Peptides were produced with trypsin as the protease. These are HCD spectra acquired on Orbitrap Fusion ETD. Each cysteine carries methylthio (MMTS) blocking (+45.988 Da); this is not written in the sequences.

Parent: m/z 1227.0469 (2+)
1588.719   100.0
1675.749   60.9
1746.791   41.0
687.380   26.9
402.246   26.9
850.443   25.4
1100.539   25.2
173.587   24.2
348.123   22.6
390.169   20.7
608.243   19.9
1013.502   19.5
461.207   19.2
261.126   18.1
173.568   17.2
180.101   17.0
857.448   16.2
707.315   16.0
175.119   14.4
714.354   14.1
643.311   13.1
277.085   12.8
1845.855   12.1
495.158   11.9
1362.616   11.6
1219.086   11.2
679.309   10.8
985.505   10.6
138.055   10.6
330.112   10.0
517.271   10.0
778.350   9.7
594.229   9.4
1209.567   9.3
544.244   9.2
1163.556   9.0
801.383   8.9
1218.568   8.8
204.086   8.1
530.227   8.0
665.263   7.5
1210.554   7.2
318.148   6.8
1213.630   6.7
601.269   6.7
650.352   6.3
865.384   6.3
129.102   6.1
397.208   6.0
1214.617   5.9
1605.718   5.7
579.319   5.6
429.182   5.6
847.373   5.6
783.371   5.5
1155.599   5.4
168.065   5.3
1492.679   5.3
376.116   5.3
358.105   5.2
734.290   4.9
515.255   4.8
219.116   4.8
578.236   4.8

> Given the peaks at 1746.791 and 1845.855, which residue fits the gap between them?
The two peaks differ by 99.064; this matches valine (V), residue mass 99.068.

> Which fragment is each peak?
y1 at 175.119 | b2 at 261.126 | int M(ox)E at 277.085 | int AM(ox)V at 318.148 | int M(ox)EA-18 at 330.112 | int M(ox)EA at 348.123 | b3 at 390.169 | b4-64 at 397.208 | y3 at 402.246 | b4 at 461.207 | int M(ox)EAM(ox) at 495.158 | y4 at 517.271 | b5-64 at 544.244 | b5 at 608.243 | b6-64 at 643.311 | y6 at 687.380 | b6 at 707.315 | b7-64 at 714.354 | b7 at 778.350 | b8-64 at 801.383 | b8-18 at 847.373 | y7 at 850.443 | b8 at 865.384 | y8 at 1013.502 | y9 at 1100.539 | y10 at 1213.630 | y11 at 1362.616 | y13 at 1588.719 | y14 at 1675.749 | y15 at 1746.791 | y16 at 1845.855

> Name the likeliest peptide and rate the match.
{"IM(ox)EAM(ox)VASPECLSYYGLDNIR": 0.99}